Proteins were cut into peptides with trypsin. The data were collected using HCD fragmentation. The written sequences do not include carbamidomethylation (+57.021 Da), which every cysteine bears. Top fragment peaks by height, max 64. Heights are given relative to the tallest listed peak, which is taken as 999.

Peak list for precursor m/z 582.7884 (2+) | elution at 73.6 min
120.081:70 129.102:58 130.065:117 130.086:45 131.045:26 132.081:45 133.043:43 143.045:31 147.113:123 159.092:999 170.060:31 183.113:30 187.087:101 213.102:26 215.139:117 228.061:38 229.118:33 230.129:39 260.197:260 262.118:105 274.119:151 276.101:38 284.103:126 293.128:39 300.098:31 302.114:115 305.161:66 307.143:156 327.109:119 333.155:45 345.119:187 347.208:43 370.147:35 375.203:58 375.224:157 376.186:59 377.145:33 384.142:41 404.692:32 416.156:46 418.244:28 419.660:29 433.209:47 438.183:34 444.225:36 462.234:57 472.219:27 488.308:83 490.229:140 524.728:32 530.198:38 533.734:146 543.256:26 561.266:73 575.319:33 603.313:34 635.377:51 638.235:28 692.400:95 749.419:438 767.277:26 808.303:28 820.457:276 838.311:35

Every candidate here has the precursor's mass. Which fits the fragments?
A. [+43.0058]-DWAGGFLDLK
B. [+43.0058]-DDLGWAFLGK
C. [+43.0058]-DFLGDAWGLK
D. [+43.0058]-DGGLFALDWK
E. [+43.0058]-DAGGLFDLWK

The answer is A. Looking at matched b and y ions, we get 11 for A, 1 for B, 2 for C, 1 for D and 1 for E.

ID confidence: very strong
Ions assigned: {"immonium F": 120.081, "y1-H2O": 129.102, "y1-NH3": 130.086, "a1": 131.045, "y1": 147.113, "immonium W": 159.092, "LD internal": 229.118, "y2": 260.197, "GGF internal": 262.118, "b2-H2O": 327.109, "AGGF internal": 333.155, "b2": 345.119, "GGFL internal": 375.203, "y3": 375.224, "FLD internal": 376.186, "b3": 416.156, "GFLD internal": 433.209, "y4": 488.308, "b5": 530.198, "y5": 635.377, "y6": 692.400, "y7": 749.419, "y8": 820.457}